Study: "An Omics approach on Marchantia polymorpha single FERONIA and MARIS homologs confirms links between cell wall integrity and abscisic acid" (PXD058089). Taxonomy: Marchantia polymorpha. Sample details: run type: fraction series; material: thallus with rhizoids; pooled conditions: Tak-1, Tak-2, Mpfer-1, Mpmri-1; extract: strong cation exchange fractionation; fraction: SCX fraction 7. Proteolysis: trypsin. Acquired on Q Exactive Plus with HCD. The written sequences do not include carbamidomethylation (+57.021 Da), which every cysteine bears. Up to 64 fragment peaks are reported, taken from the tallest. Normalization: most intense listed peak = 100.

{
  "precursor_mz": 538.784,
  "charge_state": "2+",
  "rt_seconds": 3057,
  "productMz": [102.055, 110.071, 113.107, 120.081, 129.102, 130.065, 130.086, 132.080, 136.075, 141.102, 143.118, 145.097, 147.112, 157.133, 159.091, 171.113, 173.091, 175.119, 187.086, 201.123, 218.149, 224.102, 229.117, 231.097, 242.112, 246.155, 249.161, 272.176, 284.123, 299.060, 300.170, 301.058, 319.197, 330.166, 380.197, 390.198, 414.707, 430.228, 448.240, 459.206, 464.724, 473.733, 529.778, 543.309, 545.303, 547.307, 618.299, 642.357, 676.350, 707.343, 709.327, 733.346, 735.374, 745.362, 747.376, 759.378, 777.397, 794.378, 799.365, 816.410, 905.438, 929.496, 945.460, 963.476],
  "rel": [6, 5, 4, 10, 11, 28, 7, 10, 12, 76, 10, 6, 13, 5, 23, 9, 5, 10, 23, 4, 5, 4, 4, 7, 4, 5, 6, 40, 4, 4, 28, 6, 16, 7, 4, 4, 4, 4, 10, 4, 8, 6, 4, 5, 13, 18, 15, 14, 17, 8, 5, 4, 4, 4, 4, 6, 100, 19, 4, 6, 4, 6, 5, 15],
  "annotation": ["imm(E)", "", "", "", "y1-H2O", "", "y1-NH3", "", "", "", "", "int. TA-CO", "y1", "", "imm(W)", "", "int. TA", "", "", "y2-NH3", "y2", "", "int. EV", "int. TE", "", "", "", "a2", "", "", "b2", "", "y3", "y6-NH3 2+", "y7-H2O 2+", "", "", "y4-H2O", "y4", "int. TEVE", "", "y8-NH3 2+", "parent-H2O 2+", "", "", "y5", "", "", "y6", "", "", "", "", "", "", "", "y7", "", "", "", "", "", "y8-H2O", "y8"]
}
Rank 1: LWTEVETAK (99%)
Chemical formula: C49H77N11O16 | Intensity explained: 50% | Bonds covered: 8 of 8 | Organism: Marchantia polymorpha | Observed mass: 1075.553 Da